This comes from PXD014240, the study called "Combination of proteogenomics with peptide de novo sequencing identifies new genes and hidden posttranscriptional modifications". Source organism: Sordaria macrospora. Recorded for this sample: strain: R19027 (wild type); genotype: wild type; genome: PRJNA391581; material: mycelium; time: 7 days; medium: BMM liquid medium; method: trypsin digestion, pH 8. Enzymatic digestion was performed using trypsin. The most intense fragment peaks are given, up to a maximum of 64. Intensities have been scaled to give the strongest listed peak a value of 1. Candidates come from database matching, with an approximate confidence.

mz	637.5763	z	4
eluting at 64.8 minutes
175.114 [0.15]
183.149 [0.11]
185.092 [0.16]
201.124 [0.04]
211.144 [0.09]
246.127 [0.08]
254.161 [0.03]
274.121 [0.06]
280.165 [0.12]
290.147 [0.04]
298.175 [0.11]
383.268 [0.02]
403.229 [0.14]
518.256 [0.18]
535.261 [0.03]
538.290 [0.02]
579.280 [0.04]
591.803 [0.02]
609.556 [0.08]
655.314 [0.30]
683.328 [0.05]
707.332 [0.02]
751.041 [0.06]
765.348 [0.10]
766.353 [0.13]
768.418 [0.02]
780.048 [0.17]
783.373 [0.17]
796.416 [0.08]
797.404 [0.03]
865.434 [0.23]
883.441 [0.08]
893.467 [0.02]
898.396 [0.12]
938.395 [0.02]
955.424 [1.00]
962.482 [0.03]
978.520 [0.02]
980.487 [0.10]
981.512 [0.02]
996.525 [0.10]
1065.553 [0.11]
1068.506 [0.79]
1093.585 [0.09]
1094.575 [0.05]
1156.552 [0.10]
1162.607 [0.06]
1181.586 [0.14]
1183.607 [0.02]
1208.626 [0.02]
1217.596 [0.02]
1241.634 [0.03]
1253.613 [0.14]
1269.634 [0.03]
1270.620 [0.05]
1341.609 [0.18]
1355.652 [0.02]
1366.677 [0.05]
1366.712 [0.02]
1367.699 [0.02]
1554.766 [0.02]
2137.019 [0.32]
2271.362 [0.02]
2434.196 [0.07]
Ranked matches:
  LPSIPRPNMSIC(+57.02)ILGDQHDIDR [very strong, 99%]
Mods: carbamidomethylation on C12
Molecular formula: C108H179N33O34S2
Protein match: Ribosomal protein (SMACR_06705, A0A8S8ZX73)
Residues: 55-76
Protein's organism: Sordaria macrospora
Stretches of unproven order: P5-S10, D21-R22
Assignments:
  183.149 a(2)+
  185.092 internal-PS
  201.124 internal-SI
  211.144 b(2)+
  246.127 internal-IC(+57.02)-CO
  254.161 internal-PR
  274.121 internal-IC(+57.02)
  280.165 b(3)-H2O+
  290.147 y(2)+
  298.175 b(3)+
  403.229 y(3)+
  518.256 y(4)+
  538.290 b(10)-H2O++
  655.314 y(5)+
  683.328 internal-PRPNMS
  766.353 y(6)-NH3+
  783.373 y(6)+
  898.396 y(7)+
  938.395 y(8)-NH3+
  955.424 y(8)+
  1068.506 y(9)+
  1093.585 b(10)+
  1181.586 y(10)+
  1217.596 y(21)++
  1341.609 y(11)+
  1366.712 b(12)+
  2137.019 y(18)+
  2434.196 y(21)+